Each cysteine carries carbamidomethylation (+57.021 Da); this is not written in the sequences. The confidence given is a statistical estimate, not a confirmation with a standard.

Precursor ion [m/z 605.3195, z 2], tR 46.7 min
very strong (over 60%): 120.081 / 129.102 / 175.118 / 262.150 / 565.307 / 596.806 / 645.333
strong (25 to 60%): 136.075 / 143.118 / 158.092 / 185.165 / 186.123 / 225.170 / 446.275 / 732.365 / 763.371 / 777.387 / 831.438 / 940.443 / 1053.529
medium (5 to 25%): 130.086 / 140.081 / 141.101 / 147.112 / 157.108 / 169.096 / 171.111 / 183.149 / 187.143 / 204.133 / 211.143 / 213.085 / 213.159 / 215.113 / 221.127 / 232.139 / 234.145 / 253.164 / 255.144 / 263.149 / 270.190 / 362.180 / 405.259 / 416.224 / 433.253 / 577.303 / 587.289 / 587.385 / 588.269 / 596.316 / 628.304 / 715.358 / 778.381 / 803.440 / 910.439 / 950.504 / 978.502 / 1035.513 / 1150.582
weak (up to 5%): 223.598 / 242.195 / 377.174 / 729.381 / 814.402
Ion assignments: 175.12: y1; 232.14: y2; 565.31: y5; 777.39: y7; 940.44: y8; 1053.53: y9; 270.19: b2; 433.25: b3; 645.33: b5; 732.37: b6; 831.44: b7; 416.22: b7++; 978.50: b8; 1035.51: b9; 157.11: y1-H2O; 158.09: y1-NH3; 215.11: y2-NH3; 362.18: y3-NH3; 253.16: b2-NH3; 628.30: b5-NH3; 814.40: b7-NH3; 242.20: a2; 405.26: a3; 803.44: a7; 950.50: a8; 596.32: p-H2O++; 596.81: p-NH3++; 213.09: internal PD; 120.08: F immonium; 136.08: Y immonium
Top hit: RLYPDSVFGR
Reliability: 99%
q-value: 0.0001
From protein: Structural maintenance of chromosomes protein 1B (Smc1b, Q920F6)
Residues: 509-518
Observed mass: 1208.624 Da
Stretches of unproven order: P4-D5

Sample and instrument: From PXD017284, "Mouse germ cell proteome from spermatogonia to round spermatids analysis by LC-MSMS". Material from Mus musculus was analysed. The peptides come from proteins digested with trypsin. Measured on Q Exactive HF (HCD).